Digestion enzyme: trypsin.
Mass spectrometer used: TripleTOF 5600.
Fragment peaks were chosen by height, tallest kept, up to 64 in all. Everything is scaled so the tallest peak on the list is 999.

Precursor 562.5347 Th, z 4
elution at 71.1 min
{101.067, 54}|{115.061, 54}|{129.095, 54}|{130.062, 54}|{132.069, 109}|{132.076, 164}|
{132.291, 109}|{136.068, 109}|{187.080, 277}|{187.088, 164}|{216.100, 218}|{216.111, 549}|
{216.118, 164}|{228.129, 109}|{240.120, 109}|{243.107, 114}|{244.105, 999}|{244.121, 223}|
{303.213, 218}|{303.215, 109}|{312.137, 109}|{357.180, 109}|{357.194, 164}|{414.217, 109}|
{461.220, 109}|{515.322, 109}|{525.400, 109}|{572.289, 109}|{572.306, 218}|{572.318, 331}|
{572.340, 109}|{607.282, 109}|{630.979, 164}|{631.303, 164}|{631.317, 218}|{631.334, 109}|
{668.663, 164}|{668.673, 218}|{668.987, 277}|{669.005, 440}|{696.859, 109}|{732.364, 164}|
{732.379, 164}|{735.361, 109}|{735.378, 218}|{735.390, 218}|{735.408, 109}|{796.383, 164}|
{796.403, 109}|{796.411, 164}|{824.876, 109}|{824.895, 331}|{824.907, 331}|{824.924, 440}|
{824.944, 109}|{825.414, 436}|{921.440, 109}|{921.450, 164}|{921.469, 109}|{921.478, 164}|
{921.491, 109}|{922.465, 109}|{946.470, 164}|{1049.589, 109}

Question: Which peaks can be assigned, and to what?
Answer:
* 216.111 = a(2)
* 244.105 = b(2)
* 303.213 = y(2)
* 357.194 = b(3)
* 414.217 = b(4)
* 572.318 = y(5)
* 630.979 = y(18)^3
* 631.317 = y(18)^3 iso1
* 668.673 = y(19)^3
* 669.005 = y(19)^3 iso1
* 696.859 = y(11)^2
* 732.364 = y(12)^2
* 735.378 = y(6)
* 796.403 = y(14)^2
* 824.907 = y(15)^2
* 825.414 = y(15)^2 iso1
* 921.450 = y(7)

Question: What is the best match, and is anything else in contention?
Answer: GWLGGQGGAADLDKWYGPDRK
Confidence in the match: 99%

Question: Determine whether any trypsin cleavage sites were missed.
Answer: 2 left uncut: after K14 and R20.

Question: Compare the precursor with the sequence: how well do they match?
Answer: Taking 562.5290 as the calculated m/z, the error equals +10.1 ppm.